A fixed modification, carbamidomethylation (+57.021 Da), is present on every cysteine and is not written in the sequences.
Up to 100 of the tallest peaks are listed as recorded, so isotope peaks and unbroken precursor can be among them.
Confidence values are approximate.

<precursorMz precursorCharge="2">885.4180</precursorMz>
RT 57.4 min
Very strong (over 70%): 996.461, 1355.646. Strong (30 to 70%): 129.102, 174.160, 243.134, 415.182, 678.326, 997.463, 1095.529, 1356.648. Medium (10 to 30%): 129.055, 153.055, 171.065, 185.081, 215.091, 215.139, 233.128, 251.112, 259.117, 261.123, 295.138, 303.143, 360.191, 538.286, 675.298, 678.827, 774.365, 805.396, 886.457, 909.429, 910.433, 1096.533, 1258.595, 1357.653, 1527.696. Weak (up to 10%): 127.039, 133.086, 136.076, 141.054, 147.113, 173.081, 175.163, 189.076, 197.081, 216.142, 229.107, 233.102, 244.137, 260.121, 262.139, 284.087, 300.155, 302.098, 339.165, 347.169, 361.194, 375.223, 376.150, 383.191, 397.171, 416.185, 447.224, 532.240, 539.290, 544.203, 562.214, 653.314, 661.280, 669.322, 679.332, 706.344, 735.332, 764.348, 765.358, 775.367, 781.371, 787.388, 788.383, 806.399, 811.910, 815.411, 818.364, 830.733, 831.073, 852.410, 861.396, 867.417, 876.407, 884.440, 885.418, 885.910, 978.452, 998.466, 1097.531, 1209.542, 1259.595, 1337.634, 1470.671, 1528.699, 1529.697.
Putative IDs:
1. LEGDPYVSGAQDYLDK (0.99)
PTMs: none | Error: +3.3 ppm | Explained intensity: 70% | Backbone bonds with an ion: 14 of 15 | Organism: Candida albicans | Residues the ladder does not order: L1-E2
What each peak is: 129.102 y1-H2O, 136.076 Imm-Y, 147.113 y1, 215.139 a2, 216.142 a2 M+1, 233.128 internal PY-CO, 243.134 b2, 244.137 b2 M+1, 261.123 internal PY, 262.139 y2, 284.087 internal EGD-H2O, 300.155 b3, 302.098 internal EGD, 360.191 internal PYV, 361.194 internal PYV M+1, 375.223 y3, 376.150 internal DPY, 397.171 b4-H2O, 415.182 b4, 416.185 b4 M+1, 447.224 internal PYVS, 538.286 y4, 539.290 y4 M+1, 653.314 y5, 669.322 y12-H2O++, 675.298 b6, 678.326 y12++, 678.827 y12++ M+1, 679.332 y12++ M+2, 764.348 y14++, 774.365 b7, 775.367 b7 M+1, 781.371 y6, 852.410 y7, 861.396 b8, 876.407 prec-H2O++, 885.418 prec++, 909.429 y8, 910.433 y8 M+1, 978.452 y9-H2O, 996.461 y9, 997.463 y9 M+1, 998.466 y9 M+2, 1095.529 y10, 1096.533 y10 M+1, 1097.531 y10 M+2, 1258.595 y11, 1259.595 y11 M+1, 1337.634 y12-H2O, 1355.646 y12, 1356.648 y12 M+1, 1357.653 y12 M+2, 1470.671 y13, 1527.696 y14, 1528.699 y14 M+1, 1529.697 y14 M+2

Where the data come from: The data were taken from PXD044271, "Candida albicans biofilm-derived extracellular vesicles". The sample derives from Candida albicans. Sample conditions: strain: SC5314; material: biofilm-derived extracellular vesicles; medium: RPMI 1640 with HEPES; time: 48 h biofilm growth. Proteolytic enzyme: trypsin. The mass spectrometer used for acquisition was Q Exactive HF.